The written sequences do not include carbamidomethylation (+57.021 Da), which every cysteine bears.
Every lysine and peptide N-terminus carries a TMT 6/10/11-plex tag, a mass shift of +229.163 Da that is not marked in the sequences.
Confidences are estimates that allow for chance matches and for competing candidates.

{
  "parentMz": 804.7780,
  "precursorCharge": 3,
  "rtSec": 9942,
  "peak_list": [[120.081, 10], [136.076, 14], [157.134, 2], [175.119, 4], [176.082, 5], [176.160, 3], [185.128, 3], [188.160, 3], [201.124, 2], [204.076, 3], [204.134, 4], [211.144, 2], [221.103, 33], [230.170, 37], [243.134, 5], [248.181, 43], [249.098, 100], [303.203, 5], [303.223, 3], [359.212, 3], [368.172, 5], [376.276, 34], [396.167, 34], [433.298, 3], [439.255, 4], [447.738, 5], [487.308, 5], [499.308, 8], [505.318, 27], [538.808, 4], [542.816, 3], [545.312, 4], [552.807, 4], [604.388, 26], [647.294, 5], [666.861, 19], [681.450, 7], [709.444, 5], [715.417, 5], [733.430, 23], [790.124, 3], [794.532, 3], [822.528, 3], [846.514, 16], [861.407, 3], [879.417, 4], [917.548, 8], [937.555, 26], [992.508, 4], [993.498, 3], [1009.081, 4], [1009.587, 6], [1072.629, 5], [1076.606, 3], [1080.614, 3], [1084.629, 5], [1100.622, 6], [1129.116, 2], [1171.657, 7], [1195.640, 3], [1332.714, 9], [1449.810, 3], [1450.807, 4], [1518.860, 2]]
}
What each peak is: 376.28 y1 +K; 505.32 y2 +E; 604.39 y3 +V; 733.43 y4 +E; 846.51 y5 +L; 917.55 y6 +A; 1080.61 y7 +Y; 1195.64 y8 +D; 1518.86 y11 +PLL; 447.74 b6 2+; 552.81 b8 2+ +PL; 1332.71 b10 +LD; 666.86 b10 2+; 487.31 y2-H2O; 715.42 y4-H2O; 439.26 internal-PLLD; 120.08 imm F; 136.08 imm Y; 230.17 intact tag
Peptide: Q[Ammonia-loss]HFPATPLLDYALEVEK, 0.65 or another sequence or form, 0.35
Measured neutral mass: 2411.312 Da

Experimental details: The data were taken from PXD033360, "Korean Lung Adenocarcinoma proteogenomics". Taxonomy: Homo sapiens. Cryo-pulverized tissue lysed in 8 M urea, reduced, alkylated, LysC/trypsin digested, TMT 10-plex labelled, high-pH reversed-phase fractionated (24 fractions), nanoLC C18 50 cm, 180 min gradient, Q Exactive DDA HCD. Experimental condition: material: lung tissue; clinical group: never-smoker lung adenocarcinoma without EGFR or ALK alteration; extract: tryptic peptides, high-pH reversed-phase fraction, global proteome; fraction: 7. Protease used: trypsin. Setup: Q Exactive, HCD.